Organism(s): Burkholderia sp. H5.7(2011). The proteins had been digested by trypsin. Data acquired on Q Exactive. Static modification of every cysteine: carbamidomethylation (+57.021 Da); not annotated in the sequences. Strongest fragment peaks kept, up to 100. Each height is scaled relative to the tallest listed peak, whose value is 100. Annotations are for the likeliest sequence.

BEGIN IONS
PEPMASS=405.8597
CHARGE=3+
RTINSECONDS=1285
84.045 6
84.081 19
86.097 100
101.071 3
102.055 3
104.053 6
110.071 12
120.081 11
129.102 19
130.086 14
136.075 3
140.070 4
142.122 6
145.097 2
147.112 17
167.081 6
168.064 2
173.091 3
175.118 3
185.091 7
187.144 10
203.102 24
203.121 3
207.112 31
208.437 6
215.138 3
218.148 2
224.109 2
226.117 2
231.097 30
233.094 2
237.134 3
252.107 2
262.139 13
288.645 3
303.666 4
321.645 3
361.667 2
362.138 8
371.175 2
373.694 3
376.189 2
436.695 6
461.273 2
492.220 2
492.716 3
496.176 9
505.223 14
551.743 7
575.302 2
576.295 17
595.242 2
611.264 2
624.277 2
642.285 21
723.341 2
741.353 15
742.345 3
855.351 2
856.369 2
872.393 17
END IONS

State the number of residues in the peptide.
It contains 10 residues.

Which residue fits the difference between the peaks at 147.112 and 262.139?
Peak-to-peak difference 115.027; matches aspartate (D), residue mass 115.027.

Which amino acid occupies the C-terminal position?
That is lysine (K).

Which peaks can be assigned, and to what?
84.05 (Imm-E-H2O) | 84.08 (Imm-K-NH3) | 86.10 (Imm-L/I) | 102.06 (Imm-E) | 104.05 (Imm-M) | 110.07 (Imm-H) | 129.10 (y1-H2O) | 130.09 (y1-NH3) | 147.11 (y1) | 187.14 (a2) | 203.10 (int. TE-CO) | 215.14 (b2) | 231.10 (int. TE) | 237.13 (int. VH) | 252.11 (int. HN) | 262.14 (y2) | 321.65 (y5 2+) | 362.14 (int. TEM) | 371.18 (y6 2+) | 436.70 (y7 2+) | 496.18 (int. HNED) | 505.22 (y4) | 551.74 (y9 2+) | 624.28 (y5-H2O) | 642.29 (y5) | 723.34 (y6-H2O) | 741.35 (y6) | 872.39 (y7)

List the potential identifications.
ITEMVHNEDK 0.99

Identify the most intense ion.
The ion observed at m/z 86.097 is Imm-L/I. It represents the immonium ion of leucine or isoleucine.

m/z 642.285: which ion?
The signal at m/z 642.285 corresponds to y5, namely the last 5 residues (HNEDK), charge 1+.

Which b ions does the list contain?
b2.

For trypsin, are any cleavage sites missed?
No.